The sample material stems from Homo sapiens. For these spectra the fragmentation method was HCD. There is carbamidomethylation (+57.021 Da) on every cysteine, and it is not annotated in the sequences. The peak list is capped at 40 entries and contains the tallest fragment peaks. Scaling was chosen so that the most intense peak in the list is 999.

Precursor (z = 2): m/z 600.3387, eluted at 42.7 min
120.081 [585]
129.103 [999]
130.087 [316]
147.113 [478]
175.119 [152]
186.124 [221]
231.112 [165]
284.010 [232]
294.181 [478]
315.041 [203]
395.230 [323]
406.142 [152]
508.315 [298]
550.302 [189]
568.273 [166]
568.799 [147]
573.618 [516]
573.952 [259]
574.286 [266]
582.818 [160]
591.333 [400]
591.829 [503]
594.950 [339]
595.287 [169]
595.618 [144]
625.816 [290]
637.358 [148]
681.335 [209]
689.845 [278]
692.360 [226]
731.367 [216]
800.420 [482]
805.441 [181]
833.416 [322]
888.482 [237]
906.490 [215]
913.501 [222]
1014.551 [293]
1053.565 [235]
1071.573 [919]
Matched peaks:
y1+	147.113
y2+	294.181
y3+	395.230
y4+	508.315
y5+	637.358
y6+	800.420
y7+	913.501
y8+	1014.551
y9+	1071.573
b2+	186.124
b6+	692.360
b7+	805.441
b8+	906.490
b9+	1053.565
y1-H2O+	129.103
y1-NH3+	130.087
b8-H2O+	888.482
p-H2O++	591.333
p-NH3++	591.829
F immonium	120.081
Peptide matches: {"KGTLYELTFK": 0.99}
Modifications: none; Molecular formula: C57H90N12O16; Theoretical neutral mass: 1198.6598 Da; Error: +2.6 ppm; Cleavages seen: 9 of 9; Protein match: Chondroitin sulfate N-acetylgalactosaminyltransferase 1 (CSGALNACT1, Q8TDX6); Location: 220-229; Neutral mass: 1198.663 Da; Order not fixed by the main ion series: none